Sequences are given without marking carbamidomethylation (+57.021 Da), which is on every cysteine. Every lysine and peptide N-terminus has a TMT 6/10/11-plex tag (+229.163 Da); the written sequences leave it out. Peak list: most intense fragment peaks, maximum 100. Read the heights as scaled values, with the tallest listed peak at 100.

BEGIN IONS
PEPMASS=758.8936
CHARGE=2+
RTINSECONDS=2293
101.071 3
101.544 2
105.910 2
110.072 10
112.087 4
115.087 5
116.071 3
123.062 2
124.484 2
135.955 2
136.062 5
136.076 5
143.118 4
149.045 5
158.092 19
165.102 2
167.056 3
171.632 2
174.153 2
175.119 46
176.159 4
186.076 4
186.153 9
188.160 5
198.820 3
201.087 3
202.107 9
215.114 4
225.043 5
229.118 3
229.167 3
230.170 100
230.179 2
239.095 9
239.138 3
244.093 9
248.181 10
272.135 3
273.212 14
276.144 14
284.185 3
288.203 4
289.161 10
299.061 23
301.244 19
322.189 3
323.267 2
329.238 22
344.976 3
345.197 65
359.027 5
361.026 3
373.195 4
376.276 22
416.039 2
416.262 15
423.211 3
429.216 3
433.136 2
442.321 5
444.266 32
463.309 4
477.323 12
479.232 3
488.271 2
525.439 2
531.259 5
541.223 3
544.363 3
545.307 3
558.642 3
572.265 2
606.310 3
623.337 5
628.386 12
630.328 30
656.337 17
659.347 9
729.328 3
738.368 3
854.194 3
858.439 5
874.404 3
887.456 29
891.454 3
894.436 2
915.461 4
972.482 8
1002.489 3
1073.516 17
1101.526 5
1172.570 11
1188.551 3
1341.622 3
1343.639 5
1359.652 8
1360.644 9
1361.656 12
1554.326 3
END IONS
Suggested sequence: VN(+0.98)ADEVGGEALGR (very strong)
Mods: deamidation on N2
Precursor mass error: -0.4 ppm
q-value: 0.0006
Neutral mass: 1515.773 Da
Peak assignments: 175.119 y1 | 416.262 y4 | 545.307 y5 | 659.347 y7 | 887.456 y9 | 1002.489 y10 | 1073.516 y11 | 1188.551 y12 | 329.238 b1 | 444.266 b2 | 630.328 b4 | 858.439 b6 | 915.461 b7 | 972.482 b8 | 1101.526 b9 | 1172.570 b10 | 158.092 y1-NH3 | 215.114 y2-NH3 | 301.244 a1 | 244.093 int GGE | 112.087 R-NH3 immonium | 230.170 whole tag

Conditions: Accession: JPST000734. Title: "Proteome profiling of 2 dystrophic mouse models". This one is from Mus musculus. Experimental condition: strain: C57BL/6 background; material: tibialis anterior muscle; health: mixed: healthy and Duchenne muscular dystrophy models; time: 16 weeks of age; multiplexed genotypes: wild type, mdx, mdx52 (3 mice each); fraction: IEF fraction 07. Digest: trypsin. Instrument: Q Exactive, HCD.